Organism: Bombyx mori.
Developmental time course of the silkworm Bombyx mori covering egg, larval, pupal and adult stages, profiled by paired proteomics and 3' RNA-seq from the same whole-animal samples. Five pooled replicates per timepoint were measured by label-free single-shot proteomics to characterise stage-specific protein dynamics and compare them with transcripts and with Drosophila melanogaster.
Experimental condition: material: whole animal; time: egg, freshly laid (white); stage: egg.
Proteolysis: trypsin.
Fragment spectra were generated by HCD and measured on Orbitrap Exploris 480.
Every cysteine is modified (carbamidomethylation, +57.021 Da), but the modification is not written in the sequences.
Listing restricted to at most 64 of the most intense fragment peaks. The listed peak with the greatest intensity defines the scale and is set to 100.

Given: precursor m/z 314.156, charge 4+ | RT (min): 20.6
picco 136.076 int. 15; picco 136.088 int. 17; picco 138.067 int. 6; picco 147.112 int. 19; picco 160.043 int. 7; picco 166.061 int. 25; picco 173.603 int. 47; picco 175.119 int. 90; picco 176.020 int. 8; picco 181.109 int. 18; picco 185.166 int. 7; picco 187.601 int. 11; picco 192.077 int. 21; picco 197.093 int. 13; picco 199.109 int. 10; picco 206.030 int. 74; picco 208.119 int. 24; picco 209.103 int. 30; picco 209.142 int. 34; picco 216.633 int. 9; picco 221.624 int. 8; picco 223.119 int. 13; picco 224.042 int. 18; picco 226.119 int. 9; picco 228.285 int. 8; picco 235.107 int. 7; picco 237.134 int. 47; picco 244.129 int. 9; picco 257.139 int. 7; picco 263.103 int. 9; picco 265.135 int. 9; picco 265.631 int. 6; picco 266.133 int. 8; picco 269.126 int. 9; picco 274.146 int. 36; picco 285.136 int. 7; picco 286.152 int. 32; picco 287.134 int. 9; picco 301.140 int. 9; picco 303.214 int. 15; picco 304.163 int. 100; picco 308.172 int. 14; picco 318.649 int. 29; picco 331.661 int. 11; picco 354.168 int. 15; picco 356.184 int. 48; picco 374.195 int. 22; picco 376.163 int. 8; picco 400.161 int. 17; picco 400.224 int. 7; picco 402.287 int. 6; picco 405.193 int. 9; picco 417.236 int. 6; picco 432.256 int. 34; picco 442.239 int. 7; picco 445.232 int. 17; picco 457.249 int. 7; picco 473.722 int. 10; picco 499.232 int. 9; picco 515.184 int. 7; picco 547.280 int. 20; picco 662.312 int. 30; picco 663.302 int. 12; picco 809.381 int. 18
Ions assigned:
  175.119 y(1)
  304.163 y(2)
  432.256 y(3)
  216.633 y(3)(2+)
  547.280 y(4)
  274.146 y(4)(2+)
  662.312 y(5)
  331.661 y(5)(2+)
  809.381 y(6)
  405.193 y(6)(2+)
  473.722 y(7)(2+)
  209.103 b(2)
  308.172 b(3)
  445.232 b(4)
  223.119 b(4)(2+)
  354.168 b(6)(2+)
  286.152 y(2)-18
  287.134 y(2)-17
  208.119 y(3)-17(2+)
  265.631 y(4)-17(2+)
  181.109 a(2)
  417.236 a(4)
  209.142 int. HV-28
  235.107 int. FD-28
  237.134 int. HV
  244.129 int. DK
  257.139 int. HF-28
  263.103 int. FD
  285.136 int. HF
  374.195 int. HVH
  400.161 int. HFD
  499.232 int. VHFD
Shortlist:
1. AHVHFDDKER - 99%
Elemental formula: C54H80N18O17; Theoretical neutral mass: 1252.5949 Da; Precursor neutral mass: 1252.595 Da; Residues whose order the peaks leave open: A1-H2